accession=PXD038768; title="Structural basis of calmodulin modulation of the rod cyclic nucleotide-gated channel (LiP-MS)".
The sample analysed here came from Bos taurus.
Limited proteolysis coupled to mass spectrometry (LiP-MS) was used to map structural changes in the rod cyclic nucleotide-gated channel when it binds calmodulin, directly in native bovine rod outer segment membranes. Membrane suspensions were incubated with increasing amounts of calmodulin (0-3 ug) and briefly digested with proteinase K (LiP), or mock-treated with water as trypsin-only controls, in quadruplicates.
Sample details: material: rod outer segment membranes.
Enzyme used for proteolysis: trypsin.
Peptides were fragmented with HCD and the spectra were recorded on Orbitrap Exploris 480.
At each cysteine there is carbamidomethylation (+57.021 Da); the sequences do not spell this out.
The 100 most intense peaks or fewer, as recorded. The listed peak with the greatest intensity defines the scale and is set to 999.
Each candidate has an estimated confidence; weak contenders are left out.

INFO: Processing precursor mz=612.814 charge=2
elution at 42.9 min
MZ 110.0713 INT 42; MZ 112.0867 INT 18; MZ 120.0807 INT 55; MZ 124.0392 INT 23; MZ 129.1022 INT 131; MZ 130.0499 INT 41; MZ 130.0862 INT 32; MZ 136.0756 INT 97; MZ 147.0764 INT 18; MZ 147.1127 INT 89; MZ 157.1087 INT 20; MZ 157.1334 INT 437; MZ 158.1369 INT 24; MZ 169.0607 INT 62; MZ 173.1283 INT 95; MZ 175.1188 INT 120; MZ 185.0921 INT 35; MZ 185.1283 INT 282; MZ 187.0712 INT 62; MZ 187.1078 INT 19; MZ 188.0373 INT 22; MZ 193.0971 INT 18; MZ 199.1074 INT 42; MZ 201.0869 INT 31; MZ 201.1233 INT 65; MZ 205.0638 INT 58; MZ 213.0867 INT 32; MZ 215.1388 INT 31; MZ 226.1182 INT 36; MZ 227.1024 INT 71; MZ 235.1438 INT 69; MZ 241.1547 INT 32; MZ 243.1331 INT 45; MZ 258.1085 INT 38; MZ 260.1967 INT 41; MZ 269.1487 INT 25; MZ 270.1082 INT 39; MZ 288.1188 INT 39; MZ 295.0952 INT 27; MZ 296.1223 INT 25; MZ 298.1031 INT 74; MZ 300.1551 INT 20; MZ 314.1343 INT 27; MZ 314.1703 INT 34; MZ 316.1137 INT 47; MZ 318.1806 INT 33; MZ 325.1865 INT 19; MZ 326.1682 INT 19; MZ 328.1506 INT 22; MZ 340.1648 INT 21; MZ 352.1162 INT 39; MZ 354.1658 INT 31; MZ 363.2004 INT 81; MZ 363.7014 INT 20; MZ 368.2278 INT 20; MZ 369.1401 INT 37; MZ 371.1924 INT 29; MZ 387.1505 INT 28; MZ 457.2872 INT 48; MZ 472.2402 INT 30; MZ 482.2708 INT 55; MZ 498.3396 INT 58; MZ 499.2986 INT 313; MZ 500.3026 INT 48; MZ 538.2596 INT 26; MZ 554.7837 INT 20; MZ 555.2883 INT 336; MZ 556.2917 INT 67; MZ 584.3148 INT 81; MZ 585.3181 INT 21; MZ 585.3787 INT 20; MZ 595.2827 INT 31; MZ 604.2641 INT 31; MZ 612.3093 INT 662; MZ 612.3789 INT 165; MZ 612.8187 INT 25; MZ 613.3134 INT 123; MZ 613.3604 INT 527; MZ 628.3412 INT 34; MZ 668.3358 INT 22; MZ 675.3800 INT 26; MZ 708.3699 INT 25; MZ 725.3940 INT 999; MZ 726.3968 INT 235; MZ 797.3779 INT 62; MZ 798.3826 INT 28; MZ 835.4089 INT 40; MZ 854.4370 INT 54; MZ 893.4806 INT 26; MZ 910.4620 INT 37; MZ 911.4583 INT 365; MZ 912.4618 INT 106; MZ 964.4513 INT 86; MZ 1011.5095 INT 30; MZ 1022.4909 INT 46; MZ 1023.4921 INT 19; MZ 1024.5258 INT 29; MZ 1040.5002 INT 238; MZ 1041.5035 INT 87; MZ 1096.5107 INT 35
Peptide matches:
1. ALEGEPEPQVR (confidence 99%)
Modifications: none
Molecular formula: C52H85N15O19
Calculated mass: 1223.6146 Da
Bonds covered: 7 of 10
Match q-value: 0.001
Neutral mass: 1223.613 Da
Specificity: one end was not made by the enzyme
Order not fixed by the main ion series: A1-L2, P8-V10
What each peak is: immonium R-NH3 (112.0867); y1-H2O (157.1087); a2 (157.1334); a2 isotope (158.1369); EG-H2O internal (169.0607); y1 (175.1188); b2 (185.1283); EG internal (187.0712); EP-CO internal (199.1074); LE-CO internal (215.1388); PQ internal (226.1182); EP internal (227.1024); LE internal (243.1331); EGE-H2O internal (298.1031); LEG internal (300.1551); b3 (314.1703); EGE internal (316.1137); PQV internal (325.1865); y6^2+ (363.2004); y6^2+ isotope (363.7014); b4 (371.1924); y4-NH3 (482.2708); y4 (499.2986); y4 isotope (500.3026); p^2+ (612.8187); y5 (628.3412); y6-NH3 (708.3699); y6 (725.3940); y6 isotope (726.3968); y7 (854.4370); y8 (911.4583); y8 isotope (912.4618); y9-H2O (1022.4909); y9-H2O isotope (1023.4921); y9 (1040.5002); y9 isotope (1041.5035)